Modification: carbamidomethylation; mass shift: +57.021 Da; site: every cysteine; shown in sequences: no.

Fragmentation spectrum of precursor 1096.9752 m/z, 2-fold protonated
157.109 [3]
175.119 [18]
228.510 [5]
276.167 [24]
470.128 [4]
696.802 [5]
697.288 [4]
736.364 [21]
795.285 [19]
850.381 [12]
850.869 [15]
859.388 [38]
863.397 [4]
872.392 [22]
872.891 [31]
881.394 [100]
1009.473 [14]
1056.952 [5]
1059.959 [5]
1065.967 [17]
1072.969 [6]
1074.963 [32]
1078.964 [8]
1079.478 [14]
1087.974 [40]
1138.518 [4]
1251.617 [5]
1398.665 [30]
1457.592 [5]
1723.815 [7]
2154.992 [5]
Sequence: GASTDPLDFIECIPFSETR + a calcium ion in place of two protons (+37.947 Da) (site open)
Estimated confidence: 40%
Measured neutral mass: 2191.936 Da
Peaks accounted for: 157.11 = y1-H2O, 175.12 = y1, 276.17 = y2, 470.13 = b5, 736.36 = y6, 795.29 = b8, 1009.47 = y8, 1059.96 = y18-NH3(2+), 1087.97 = precursor-H2O(2+), 1138.52 = y9, 1251.62 = y10, 1398.67 = y11, 1457.59 = b13, 1723.82 = y14

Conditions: Species: Caulobacter vibrioides. Sample details: strain: NA1000 derivative; material: cells; extract: anti-FLAG co-immunoprecipitation after formaldehyde crosslinking. For digestion, trypsin was used. Instrument = Q Exactive Plus; fragmentation = HCD.